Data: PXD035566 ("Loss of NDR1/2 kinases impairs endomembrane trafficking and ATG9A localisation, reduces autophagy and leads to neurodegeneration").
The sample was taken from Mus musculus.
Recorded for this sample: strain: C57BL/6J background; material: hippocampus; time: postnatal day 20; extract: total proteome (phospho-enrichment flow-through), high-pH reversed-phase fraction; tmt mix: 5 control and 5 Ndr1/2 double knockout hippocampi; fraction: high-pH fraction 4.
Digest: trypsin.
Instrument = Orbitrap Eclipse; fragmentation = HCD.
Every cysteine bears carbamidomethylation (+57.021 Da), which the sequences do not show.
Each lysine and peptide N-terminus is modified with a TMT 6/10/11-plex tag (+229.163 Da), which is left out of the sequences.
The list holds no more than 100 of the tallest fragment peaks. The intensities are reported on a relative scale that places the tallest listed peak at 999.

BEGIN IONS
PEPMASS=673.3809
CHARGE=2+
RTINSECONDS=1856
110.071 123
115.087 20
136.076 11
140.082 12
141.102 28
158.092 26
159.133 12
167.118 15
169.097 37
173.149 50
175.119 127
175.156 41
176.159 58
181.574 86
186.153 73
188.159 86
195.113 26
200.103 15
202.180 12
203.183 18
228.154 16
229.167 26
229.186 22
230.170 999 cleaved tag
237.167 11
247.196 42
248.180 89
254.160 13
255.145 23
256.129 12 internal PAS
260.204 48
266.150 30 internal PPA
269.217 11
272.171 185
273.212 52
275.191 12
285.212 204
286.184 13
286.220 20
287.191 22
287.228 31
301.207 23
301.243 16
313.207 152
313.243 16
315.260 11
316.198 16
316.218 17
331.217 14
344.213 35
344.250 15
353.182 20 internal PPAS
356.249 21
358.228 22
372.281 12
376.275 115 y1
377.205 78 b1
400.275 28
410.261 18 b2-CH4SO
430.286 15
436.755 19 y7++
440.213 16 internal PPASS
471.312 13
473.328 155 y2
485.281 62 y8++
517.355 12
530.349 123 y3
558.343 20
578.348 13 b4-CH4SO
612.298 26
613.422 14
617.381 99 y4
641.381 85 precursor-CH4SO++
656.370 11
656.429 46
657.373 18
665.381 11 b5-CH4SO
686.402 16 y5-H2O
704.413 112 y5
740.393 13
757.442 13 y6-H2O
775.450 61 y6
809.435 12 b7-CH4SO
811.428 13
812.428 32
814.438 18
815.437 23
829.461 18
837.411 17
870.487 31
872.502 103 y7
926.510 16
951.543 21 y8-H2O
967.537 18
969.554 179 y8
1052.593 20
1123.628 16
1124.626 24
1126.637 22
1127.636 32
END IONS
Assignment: M(ox)PPASSGPK
Estimated probability: 99%
Precursor error: -0.3 ppm
Share of listed intensity explained: 48%
Protein: Protein piccolo (Pclo, Q9QYX7)
Location: 1063-1071
Protein's organism: Mus musculus
Neutral mass: 1344.747 Da